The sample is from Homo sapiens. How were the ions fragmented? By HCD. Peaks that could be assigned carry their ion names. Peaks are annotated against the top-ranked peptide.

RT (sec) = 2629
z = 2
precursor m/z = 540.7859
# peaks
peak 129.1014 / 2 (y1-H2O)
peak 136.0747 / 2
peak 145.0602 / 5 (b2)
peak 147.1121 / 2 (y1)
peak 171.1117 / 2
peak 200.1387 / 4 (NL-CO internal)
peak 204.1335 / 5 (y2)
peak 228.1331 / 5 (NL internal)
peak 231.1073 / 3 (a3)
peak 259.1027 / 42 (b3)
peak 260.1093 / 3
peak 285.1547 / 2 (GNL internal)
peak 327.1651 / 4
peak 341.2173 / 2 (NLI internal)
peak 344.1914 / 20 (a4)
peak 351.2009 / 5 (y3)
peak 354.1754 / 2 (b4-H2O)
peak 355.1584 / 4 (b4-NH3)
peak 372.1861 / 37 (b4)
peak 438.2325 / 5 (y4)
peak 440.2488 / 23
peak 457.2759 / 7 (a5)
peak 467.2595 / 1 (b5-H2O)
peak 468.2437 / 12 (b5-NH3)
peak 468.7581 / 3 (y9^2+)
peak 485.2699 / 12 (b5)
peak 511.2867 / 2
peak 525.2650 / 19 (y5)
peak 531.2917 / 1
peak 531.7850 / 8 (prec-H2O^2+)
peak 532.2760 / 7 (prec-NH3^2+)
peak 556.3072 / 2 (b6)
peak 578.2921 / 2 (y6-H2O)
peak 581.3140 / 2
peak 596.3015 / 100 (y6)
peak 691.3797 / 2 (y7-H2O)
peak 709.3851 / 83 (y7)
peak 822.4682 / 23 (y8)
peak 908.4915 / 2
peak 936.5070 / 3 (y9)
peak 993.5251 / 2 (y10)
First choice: SGNLIASSFGK
Confidence: 0.99
Modifications: none; Monoisotopic mass: 1079.5611 Da; Mass error: -3.6 ppm; Matched intensity: 91%; Backbone bonds with an ion: 10 of 10; Protein match: 4'-phosphopantetheine phosphatase (PANK4, Q9NVE7); Protein positions: 268-278; Organism: Homo sapiens; Stretches of unproven order: none